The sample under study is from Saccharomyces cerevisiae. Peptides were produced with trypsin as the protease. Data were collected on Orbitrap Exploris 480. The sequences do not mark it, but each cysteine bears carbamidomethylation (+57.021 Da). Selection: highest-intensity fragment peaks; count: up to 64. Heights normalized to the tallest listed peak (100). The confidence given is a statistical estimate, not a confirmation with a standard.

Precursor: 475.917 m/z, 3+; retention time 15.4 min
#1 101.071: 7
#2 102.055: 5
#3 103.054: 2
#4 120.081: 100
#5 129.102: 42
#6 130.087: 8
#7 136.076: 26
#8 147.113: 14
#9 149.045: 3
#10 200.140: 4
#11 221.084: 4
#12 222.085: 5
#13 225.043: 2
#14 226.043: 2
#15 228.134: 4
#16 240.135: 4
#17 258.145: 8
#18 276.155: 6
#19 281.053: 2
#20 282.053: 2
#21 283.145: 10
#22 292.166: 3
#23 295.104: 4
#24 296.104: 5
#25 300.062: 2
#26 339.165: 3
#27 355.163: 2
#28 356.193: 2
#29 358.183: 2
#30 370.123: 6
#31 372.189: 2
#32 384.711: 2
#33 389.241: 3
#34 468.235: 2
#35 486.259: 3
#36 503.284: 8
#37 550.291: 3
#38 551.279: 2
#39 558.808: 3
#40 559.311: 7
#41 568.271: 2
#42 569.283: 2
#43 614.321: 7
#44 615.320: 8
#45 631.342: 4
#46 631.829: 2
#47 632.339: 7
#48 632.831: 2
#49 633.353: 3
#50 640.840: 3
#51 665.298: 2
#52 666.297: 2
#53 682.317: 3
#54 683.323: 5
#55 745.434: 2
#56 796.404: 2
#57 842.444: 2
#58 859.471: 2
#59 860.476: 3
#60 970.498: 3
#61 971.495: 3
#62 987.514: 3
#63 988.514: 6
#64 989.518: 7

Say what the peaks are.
{"y1": 147.113, "y2": 276.155, "y3": 389.241, "y4": 503.284, "y5": 631.342, "y8": 987.514, "b4": 568.271, "b5": 682.317, "y1-H2O": 129.102, "y1-NH3": 130.087, "y2-H2O": 258.145, "y4-NH3": 486.259, "y5-NH3": 614.321, "y8-NH3": 970.498, "b5-NH3": 665.298, "a2": 283.145, "int. NL-CO": 200.140, "int. NL": 228.134, "int. YK": 292.166, "int. NLQ": 356.193, "int. KEN": 372.189, "imm(Q)": 101.071, "imm(E)": 102.055, "imm(F)": 120.081, "imm(Y)": 136.076}

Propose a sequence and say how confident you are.
FYKENLQNLEK
How sure: almost certain, 99%

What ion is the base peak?
The signal at m/z 120.081 is annotated imm(F): the immonium ion of phenylalanine.

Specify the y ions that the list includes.
y1, y2, y3, y4, y5 and y8.

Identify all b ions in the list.
b4 and b5.